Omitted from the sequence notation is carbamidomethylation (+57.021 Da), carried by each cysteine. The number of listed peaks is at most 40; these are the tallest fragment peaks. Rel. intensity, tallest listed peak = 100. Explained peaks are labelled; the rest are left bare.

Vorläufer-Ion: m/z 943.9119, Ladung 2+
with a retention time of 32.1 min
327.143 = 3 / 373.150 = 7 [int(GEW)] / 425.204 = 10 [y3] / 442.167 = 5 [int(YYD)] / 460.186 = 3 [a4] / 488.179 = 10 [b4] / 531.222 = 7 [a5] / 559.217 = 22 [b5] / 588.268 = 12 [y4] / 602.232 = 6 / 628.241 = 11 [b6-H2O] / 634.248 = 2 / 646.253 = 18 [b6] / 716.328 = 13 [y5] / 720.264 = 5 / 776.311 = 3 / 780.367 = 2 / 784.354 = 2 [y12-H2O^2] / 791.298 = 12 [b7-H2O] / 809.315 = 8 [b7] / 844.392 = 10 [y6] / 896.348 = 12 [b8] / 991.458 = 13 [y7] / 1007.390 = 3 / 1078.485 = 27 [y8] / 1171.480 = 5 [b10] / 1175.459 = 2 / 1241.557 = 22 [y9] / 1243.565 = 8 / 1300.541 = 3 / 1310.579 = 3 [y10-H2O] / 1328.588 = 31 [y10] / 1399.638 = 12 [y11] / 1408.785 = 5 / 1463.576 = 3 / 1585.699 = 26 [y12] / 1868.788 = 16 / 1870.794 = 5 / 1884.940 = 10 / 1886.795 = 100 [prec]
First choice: DGEWASYSFQQYYDK
Estimated confidence: 90%
Molecular formula: C87H111N19O29
Calculated monoisotopic mass: 1885.7795 Da
Mass error: +15.8 ppm
Bonds covered: 10 of 14
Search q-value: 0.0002
Order not fixed by the main ion series: D1-E3, Y13-K15

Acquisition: organism=Phytophthora nicotianae. Sample conditions: material: zoospore flagella membrane fraction; time: zoospore stage; medium: V8 liquid medium, then 2% water agar for 7 days, zoospores released in water; extract: membrane-enriched (Mem-PER), SDS-PAGE gel band in-gel tryptic digest. The peptides come from proteins digested with trypsin. Source instrument: timsTOF Pro.